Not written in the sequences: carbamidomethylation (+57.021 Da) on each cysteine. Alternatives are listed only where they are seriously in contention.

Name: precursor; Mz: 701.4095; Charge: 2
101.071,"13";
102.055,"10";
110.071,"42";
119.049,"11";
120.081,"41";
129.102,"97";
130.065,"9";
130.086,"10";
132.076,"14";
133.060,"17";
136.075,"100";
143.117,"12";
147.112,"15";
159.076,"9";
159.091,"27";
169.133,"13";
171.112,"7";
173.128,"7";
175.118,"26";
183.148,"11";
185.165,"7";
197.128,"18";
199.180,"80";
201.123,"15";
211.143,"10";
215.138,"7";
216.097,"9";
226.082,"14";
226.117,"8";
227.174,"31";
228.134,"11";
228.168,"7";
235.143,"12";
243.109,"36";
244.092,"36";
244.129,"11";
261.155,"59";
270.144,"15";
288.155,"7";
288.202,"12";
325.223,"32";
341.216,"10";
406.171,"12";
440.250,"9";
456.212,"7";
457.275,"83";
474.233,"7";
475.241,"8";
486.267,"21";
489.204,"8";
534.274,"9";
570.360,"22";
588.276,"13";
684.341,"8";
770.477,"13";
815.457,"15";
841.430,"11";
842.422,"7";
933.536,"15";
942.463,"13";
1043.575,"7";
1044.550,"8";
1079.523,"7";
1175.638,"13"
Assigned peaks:
y1 +N: 133.06
y2 +K: 261.16
y4 +PV: 457.28
y5 +L: 570.36
y7 +TV: 770.48
y8 +Y: 933.54
y10 +NQ: 1175.64
b2 +LI: 227.17
b3 +N: 341.22
y2-NH3: 244.13
y4-NH3: 440.25
y9-H2O: 1043.58
a2: 199.18
int(PVK): 325.22
int(NQY): 406.17
immonium Q: 101.07
immonium Y: 136.08
Interpretation: LINQYTVLPVKN
ID confidence: 99%
Elemental formula: C65H108N16O18
Calculated mass: 1400.8028 Da
Precursor mass error: +1.2 ppm
Share of listed intensity explained: 42%
Bonds covered: 8 of 11
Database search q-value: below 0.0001
Protein: ATP-dependent zinc metalloprotease FtsH (ftsH, A0A6B9XNC3)
Species: Phaeodactylum tricornutum

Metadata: Species sampled: Phaeodactylum tricornutum. Experimental condition: material: cells. The protein sample was treated with trypsin for digestion. Acquired on Q Exactive Plus.